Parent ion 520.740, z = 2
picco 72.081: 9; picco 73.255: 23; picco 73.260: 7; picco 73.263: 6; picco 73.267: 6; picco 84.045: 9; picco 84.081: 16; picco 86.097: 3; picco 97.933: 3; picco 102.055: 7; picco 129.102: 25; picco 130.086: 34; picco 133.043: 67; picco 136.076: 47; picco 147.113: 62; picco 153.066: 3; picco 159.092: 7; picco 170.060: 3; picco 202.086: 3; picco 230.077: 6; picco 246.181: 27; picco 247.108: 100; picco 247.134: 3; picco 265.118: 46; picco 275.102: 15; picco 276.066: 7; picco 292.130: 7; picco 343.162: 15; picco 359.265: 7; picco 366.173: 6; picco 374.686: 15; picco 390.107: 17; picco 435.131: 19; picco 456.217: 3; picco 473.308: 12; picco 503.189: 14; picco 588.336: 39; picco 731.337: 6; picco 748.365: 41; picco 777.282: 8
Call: EYC(cam)DNLVK
Confidence: almost certain
Bond coverage: 7 of 7; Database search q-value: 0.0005; Taxon: Nematostella vectensis; Precursor neutral mass: 1039.465 Da
Ions assigned: 147.11 [y1], 246.18 [y2], 359.27 [y3], 473.31 [y4], 588.34 [y5], 748.37 [y6], 374.69 [y6^2+], 456.22 [y7^2+], 129.10 [y1-H2O], 130.09 [y1-NH3], 731.34 [y6-NH3], 366.17 [y6-NH3^2+], 275.10 [b2-H2O], 435.13 [b3-H2O], 777.28 [b6-H2O], 102.06 [a1], 265.12 [a2], 230.08 [internal DN], 276.07 [internal C(cam)D], 343.16 [internal DNL], 390.11 [internal C(cam)DN], 503.19 [internal C(cam)DNL], 72.08 [immonium V], 84.05 [immonium E-H2O], 84.08 [immonium K-NH3], 86.10 [immonium L/I], 133.04 [immonium C(cam)], 136.08 [immonium Y]

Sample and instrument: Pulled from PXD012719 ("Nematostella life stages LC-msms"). Organism: Nematostella vectensis. Digestion: trypsin. Data were collected with HCD fragmentation on Q Exactive.